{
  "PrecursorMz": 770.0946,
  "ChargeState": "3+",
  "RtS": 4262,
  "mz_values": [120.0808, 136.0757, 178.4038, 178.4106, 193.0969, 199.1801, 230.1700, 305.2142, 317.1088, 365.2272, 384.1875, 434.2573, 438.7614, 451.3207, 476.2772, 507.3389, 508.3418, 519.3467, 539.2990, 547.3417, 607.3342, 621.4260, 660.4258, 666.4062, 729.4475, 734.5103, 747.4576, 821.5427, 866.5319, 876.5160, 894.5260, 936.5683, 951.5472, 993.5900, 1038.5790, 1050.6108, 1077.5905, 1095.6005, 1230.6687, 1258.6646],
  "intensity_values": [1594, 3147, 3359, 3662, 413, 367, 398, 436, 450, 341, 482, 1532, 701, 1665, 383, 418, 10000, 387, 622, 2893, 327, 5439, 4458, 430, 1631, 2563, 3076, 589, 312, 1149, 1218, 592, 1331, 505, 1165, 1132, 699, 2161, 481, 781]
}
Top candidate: (+304.21)-EIISFGSGYGGN(+0.98)SLLGK(+304.21)
Reliability: high
Not ruled out: none
Modifications: a TMTpro tag on the N-terminus, deamidation on N12 and a TMTpro tag on K17 | Calculated mass: 2307.2608 Da | Mass error: +0.5 ppm | Matched intensity: 81% | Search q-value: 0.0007 | Precursor neutral mass: 2307.262 Da | Stretches of unproven order: none
Ions assigned:
immonium F 120.08
immonium Y 136.08
intact tag 305.21
int GGN(+0.98)S 317.11
b1 434.26
y1 451.32
y2 508.34
a2 519.35
b2 547.34
y3 621.43
b3 660.43
b4-H2O 729.45
y4 734.51
b4 747.46
y5 821.54
a5 866.53
b5-H2O 876.52
b5 894.53
y6 936.57
b6 951.55
y7 993.59
b7 1038.58
y8 1050.61
b8-H2O 1077.59
b8 1095.60
a9 1230.67
b9 1258.66

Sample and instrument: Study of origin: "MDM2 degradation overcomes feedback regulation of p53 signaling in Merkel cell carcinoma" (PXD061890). The sample derives from Homo sapiens. Proteins were subjected to digestion with trypsin. Instrument used: Orbitrap Fusion Lumos. Fragmentation used: HCD.